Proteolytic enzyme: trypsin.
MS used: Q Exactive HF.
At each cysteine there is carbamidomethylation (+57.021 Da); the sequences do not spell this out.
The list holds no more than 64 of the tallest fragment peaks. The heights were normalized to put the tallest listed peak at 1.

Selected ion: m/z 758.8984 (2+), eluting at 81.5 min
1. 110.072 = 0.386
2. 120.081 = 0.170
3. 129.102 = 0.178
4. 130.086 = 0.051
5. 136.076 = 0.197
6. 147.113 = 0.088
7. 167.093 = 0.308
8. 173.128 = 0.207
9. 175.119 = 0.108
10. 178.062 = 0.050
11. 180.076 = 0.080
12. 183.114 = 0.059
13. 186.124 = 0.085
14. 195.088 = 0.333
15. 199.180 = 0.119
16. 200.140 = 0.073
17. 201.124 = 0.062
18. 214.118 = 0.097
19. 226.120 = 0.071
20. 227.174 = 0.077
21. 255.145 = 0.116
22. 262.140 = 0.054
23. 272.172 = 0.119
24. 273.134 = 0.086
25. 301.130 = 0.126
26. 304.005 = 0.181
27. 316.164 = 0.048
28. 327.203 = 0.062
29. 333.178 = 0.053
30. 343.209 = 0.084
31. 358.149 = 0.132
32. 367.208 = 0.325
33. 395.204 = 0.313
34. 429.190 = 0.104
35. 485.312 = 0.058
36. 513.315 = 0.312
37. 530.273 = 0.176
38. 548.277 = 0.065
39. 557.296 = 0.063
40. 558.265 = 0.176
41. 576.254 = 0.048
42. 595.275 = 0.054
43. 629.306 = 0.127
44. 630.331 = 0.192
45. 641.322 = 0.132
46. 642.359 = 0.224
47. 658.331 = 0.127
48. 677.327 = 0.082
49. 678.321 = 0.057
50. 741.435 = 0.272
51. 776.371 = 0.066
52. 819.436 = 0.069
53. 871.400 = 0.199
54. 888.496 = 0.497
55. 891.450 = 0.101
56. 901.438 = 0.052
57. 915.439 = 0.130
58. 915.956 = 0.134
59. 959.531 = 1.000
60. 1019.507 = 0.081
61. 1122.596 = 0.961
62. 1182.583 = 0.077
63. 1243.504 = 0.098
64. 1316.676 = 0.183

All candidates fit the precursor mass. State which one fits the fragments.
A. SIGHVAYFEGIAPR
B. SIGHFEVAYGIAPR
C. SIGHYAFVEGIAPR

C
How many b and y ions match? 10 for A, 9 for B and 15 for C.

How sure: 99%
Marked peaks: imm. H at 110.072; imm. F at 120.081; imm. Y at 136.076; internal-GH-CO at 167.093; a2 at 173.128; y1 at 175.119; b2-H2O at 183.114; internal-GH at 195.088; b2 at 201.124; y2-NH3 at 255.145; y2 at 272.172; internal-HY-CO at 273.134; internal-HY at 301.130; y3 at 343.209; internal-GHY at 358.149; a4 at 367.208; b4 at 395.204; internal-GHYA at 429.190; y5 at 513.315; a5 at 530.273; b5 at 558.265; b6 at 629.306; y11++ at 630.331; y6 at 642.359; b7 at 776.371; y8 at 888.496; y9 at 959.531; y10 at 1122.596; y12 at 1316.676